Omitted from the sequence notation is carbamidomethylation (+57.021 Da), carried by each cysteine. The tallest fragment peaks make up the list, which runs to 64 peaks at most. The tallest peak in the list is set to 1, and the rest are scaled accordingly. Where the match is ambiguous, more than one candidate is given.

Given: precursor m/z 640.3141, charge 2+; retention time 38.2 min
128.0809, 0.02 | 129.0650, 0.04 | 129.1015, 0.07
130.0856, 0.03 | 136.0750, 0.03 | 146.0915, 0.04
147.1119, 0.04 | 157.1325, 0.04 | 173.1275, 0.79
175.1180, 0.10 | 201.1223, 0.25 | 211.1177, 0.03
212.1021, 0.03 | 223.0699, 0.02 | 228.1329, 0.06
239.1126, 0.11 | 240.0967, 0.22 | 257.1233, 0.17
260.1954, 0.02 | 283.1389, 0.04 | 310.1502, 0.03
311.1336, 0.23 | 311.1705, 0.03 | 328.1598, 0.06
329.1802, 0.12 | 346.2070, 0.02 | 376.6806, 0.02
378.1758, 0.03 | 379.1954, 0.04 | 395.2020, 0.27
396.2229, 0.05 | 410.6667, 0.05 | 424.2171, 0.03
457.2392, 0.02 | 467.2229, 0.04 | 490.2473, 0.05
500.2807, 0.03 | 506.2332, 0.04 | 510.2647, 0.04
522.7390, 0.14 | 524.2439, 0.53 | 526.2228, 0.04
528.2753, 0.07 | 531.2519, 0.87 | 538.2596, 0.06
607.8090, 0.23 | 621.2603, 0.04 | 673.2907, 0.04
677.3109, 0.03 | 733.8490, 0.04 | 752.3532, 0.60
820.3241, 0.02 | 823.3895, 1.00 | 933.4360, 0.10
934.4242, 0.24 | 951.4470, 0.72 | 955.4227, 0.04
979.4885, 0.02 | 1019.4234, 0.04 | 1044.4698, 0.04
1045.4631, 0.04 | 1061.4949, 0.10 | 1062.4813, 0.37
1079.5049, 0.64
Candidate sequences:
  TVQQAIDEGYR | very high
Elemental formula: C54H86N16O20 | Explained intensity: 81% | Backbone bonds with an ion: 7 of 10 | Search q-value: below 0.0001 | Neutral mass: 1278.614 Da | Order not shown by the fragments: T1-V2, I6-D7, G9-Y10
Ion assignments:
175.1180 y1
395.2020 y3
524.2439 y4
752.3532 y6
376.6806 y6²⁺
823.3895 y7
951.4470 y8
1079.5049 y9
201.1223 b2
329.1802 b3
457.2392 b4
528.2753 b5
378.1758 y3-NH3
506.2332 y4-H2O
621.2603 y5-H2O
311.1336 y5-H2O²⁺
933.4360 y8-H2O
934.4242 y8-NH3
467.2229 y8-H2O²⁺
1061.4949 y9-H2O
1062.4813 y9-NH3
531.2519 y9-H2O²⁺
311.1705 b3-H2O
510.2647 b5-H2O
173.1275 a2
500.2807 a5
228.1329 int VQ
257.1233 int QQ
328.1598 int QQA
136.0750 imm Y

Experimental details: Proteins were cut into peptides with trypsin. The mass spectrometer used was Orbitrap Fusion Lumos, with HCD as the fragmentation method.